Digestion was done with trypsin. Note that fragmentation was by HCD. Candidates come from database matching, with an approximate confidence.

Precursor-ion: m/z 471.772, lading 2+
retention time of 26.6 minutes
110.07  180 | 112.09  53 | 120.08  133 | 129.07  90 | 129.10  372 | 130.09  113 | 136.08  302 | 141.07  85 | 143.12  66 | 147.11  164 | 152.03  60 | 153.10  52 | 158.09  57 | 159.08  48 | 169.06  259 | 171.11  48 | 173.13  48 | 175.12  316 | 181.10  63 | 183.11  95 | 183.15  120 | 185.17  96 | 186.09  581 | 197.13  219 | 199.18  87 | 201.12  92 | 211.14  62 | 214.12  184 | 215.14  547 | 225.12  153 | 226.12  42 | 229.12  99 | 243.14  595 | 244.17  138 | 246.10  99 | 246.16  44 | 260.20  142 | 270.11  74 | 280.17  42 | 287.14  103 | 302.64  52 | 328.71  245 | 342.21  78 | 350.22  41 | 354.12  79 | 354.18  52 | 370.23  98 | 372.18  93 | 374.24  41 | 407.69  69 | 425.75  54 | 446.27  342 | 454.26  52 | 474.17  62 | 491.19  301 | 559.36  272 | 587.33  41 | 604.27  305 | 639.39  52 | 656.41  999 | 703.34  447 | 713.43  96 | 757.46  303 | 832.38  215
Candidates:
- GQTPLSLAR - 99%
Bonds covered: 6 of 8 | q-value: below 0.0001 | Observed mass: 941.529 Da | Residues the ladder does not order: G1-Q2, S6-L7
What each peak is:
112.09	Imm-R-NH3
158.09	a2
169.06	b2-NH3
175.12	y1
186.09	b2
246.16	y2
270.11	b3-NH3
287.14	b3
328.71	y6 2+
370.23	y7-H2O 2+
446.27	y4
559.36	y5
639.39	y6-NH3
656.41	y6
757.46	y7